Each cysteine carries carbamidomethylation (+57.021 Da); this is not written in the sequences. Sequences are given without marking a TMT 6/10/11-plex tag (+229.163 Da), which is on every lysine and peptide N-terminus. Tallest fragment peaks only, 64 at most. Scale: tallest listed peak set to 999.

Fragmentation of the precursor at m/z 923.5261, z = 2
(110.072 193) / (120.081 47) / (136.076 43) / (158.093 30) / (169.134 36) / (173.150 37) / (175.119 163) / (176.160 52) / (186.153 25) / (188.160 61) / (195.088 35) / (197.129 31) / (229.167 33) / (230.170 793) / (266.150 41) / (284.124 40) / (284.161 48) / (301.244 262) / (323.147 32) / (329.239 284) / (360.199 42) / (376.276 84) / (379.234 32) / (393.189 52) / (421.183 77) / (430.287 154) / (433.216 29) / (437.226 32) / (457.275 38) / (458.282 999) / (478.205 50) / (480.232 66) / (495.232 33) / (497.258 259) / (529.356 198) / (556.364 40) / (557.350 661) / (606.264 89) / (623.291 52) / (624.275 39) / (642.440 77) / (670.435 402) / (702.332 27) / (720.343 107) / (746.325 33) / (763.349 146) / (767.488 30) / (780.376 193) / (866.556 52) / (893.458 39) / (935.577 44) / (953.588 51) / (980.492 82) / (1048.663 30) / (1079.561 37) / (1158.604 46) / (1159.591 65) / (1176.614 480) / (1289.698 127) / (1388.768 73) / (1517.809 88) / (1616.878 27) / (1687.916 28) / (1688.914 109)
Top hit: VEVLPVSLPGEHGQR
Match probability: 0.99
Formula: C79[13C]4H137N22[15N]O24
Matched intensity: 86%
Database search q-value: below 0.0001
Measured neutral mass: 1845.038 Da
Order not shown by the fragments: P9-E11, G13-Q14
Fragment annotation: 110.072 is H immonium; 158.093 is y1-NH3; 169.134 is internal-PV-CO; 175.119 is y1; 195.088 is internal-HG; 197.129 is internal-PV; 230.170 is cleaved tag; 266.150 is internal-PVS-H2O; 284.124 is internal-PGE; 284.161 is internal-PVS; 301.244 is a1; 323.147 is internal-HGQ; 329.239 is b1; 360.199 is y3; 421.183 is internal-PGEH; 430.287 is a2; 458.282 is b2; 478.205 is internal-PGEHG; 480.232 is y4-NH3; 497.258 is y4; 529.356 is a3; 557.350 is b3; 606.264 is internal-PGEHGQ; 642.440 is a4; 670.435 is b4; 763.349 is y7-NH3; 767.488 is b5; 780.376 is y7; 866.556 is b6; 893.458 is y8; 935.577 is b7-H2O; 953.588 is b7; 980.492 is y9; 1048.663 is b8-H2O; 1079.561 is y10; 1158.604 is y11-H2O; 1159.591 is y11-NH3; 1176.614 is y11; 1289.698 is y12; 1388.768 is y13; 1517.809 is y14

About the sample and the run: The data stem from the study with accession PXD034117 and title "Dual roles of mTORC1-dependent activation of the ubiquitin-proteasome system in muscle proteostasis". The sample was sourced from Mus musculus. The protease used was trypsin. Instrument | Q Exactive HF.